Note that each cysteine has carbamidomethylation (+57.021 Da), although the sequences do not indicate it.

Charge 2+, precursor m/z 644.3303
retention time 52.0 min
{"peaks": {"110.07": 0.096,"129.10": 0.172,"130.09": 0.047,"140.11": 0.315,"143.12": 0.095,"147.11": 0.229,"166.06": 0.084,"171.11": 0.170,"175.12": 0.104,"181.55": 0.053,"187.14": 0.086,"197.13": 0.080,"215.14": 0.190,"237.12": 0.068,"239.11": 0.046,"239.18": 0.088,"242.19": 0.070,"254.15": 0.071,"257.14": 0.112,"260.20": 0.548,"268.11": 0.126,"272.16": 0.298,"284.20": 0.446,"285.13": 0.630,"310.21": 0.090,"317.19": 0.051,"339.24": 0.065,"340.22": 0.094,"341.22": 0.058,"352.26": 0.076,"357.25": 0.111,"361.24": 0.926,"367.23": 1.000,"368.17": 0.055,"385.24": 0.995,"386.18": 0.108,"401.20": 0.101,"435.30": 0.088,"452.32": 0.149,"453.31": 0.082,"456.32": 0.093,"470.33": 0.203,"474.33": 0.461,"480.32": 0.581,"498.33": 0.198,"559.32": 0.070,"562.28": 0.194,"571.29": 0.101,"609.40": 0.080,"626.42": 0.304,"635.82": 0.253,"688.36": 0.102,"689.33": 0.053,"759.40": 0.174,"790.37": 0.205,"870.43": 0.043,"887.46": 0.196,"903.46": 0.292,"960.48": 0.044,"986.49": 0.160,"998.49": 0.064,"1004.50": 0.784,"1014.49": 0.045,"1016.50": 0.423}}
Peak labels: {"175.12": "y1", "317.19": "y3", "559.32": "y5", "688.36": "y6", "759.40": "y7", "887.46": "y8", "1016.50": "y9", "272.16": "b2", "401.20": "b3", "870.43": "y8-NH3", "998.49": "y9-H2O", "254.15": "b2-H2O", "635.82": "parent-NH3++"}
Ranked matches:
1. SK(prop)EQAELEAAR, tentative, 40%
Precursor neutral mass: 1286.646 Da

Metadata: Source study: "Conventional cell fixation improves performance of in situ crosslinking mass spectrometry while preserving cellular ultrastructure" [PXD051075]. The study's record names Escherichia coli and Homo sapiens. Sample conditions: strain: A549; material: cells; treatment: 4% formaldehyde fixation; dose: 1 mM labeling reagent; time: 30 min labeling; medium: Ham's F-12K with 10% FBS. Enzyme used for proteolysis: trypsin. MS2 spectra: HCD, acquired on Orbitrap Eclipse.